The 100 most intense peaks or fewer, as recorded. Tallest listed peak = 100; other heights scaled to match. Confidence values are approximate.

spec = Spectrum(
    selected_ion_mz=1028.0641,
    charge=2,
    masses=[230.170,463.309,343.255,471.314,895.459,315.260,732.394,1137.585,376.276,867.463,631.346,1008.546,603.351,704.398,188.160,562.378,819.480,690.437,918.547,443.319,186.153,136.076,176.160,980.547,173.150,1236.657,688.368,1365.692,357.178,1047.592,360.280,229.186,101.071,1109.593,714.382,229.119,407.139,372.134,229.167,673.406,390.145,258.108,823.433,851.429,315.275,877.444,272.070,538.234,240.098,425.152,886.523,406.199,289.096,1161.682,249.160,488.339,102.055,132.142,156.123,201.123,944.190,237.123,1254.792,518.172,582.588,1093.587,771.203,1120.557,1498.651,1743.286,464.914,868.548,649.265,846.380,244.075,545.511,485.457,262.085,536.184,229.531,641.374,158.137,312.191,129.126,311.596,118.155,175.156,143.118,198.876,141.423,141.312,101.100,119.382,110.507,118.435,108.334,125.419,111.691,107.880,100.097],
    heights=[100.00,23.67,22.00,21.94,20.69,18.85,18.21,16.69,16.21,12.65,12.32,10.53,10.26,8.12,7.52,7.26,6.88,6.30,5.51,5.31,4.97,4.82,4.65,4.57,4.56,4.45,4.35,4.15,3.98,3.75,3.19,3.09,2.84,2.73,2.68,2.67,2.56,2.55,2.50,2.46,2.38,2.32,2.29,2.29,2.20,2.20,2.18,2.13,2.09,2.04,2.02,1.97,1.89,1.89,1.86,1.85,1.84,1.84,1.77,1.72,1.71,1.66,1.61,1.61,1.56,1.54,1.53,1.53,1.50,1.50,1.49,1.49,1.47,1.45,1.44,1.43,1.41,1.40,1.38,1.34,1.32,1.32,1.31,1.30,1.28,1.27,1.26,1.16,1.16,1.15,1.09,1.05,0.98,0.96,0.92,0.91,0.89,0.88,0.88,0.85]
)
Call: [+229.1629]-LQC[+57.0215]TYIEVEQVSK[+229.1629]
Confidence: near certain, 99%
Also possible: none
Modified residues: a TMT 6/10/11-plex tag on the N-terminus, carbamidomethylation on C3 and a TMT 6/10/11-plex tag on K13
Chemical formula: C85[13C]8H153N19[15N]2O28S
Monoisotopic mass: 2054.1124 Da
Precursor error: +0.6 ppm
Share of listed intensity explained: 80%
Bonds covered: 12 of 12
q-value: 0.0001
From protein: Secernin-2 (SCRN2, Q96FV2)
Taxon: Homo sapiens
Observed mass: 2054.114 Da
Order taken from the database: none
Annotated peaks: Q immonium = 101.071; E immonium = 102.055; reporter = 129.126; Y immonium = 136.076; int(EV-CO) = 201.123; int(EV) = 229.119; whole tag = 230.170; int(EQ-H2O) = 240.098; int(C[+57.0215]T-H2O) = 244.075; int(EQ) = 258.108; int(C[+57.0215]T) = 262.085; int(QC[+57.0215]) = 289.096; a1 = 315.260; b1 = 343.255; int(VEQ) = 357.178; int(QC[+57.0215]T-H2O) = 372.134; y1 = 376.276; int(QC[+57.0215]T) = 390.145; int(YIE) = 406.199; int(C[+57.0215]TY-H2O) = 407.139; int(C[+57.0215]TY) = 425.152; a2 = 443.319; y2 = 463.309; b2 = 471.314; int(C[+57.0215]TYI) = 538.234; y3 = 562.378; a3 = 603.351; b3 = 631.346; y4-NH3 = 673.406; y4 = 690.437; a4 = 704.398; b4-H2O = 714.382; b4 = 732.394; y5 = 819.480; a5 = 867.463; b5-H2O = 877.444; b5 = 895.459; y6 = 918.547; a6 = 980.547; b6 = 1008.546; y7 = 1047.592; a7 = 1109.593; b7-NH3 = 1120.557; b7 = 1137.585; b8 = 1236.657; b9 = 1365.692

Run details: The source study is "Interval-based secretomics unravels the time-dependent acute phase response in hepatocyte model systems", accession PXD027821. Taxonomy: Homo sapiens. Experimental condition: material: secretome (cell culture supernatant). The sample was digested using trypsin. The instrument in this experiment was Q Exactive.